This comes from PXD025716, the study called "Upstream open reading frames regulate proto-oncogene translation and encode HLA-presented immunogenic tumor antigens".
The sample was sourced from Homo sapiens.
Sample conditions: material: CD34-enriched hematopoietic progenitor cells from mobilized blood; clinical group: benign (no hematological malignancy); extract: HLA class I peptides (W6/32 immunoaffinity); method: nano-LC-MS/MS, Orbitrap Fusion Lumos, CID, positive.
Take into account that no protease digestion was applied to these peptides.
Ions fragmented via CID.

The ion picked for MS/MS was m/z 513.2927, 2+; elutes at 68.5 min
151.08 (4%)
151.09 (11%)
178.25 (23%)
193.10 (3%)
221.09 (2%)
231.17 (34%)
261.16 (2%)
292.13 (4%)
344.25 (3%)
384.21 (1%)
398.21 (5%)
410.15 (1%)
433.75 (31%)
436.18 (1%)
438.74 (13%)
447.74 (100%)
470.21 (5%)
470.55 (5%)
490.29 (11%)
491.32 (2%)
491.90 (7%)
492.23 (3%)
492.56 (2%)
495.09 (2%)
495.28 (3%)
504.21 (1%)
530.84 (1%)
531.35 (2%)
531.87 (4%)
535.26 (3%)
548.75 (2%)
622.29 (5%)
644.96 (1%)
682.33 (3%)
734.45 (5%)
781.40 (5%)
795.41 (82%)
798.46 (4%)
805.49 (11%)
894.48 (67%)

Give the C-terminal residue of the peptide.
L/I, leucine or isoleucine.

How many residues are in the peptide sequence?
Number of residues: 9.

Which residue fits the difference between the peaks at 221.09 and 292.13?
Spacing 71.04 -> alanine (A), residue mass 71.04.

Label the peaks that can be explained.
{"231.17": "y_2+", "344.25": "y_3+", "491.32": "y_4+", "734.45": "y_6+", "805.49": "y_7+", "221.09": "b_2+", "292.13": "b_3+", "535.26": "b_5+", "682.33": "b_6+", "795.41": "b_7+", "398.21": "b_7++", "894.48": "b_8+", "447.74": "b_8++", "438.74": "b_8-H2O++", "193.10": "a_2+", "261.16": "int. FI"}

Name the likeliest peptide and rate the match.
GYASRFIVI
Match probability: 99%

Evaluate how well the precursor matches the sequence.
Calculated m/z 513.2926 implies an error of +0.3 ppm.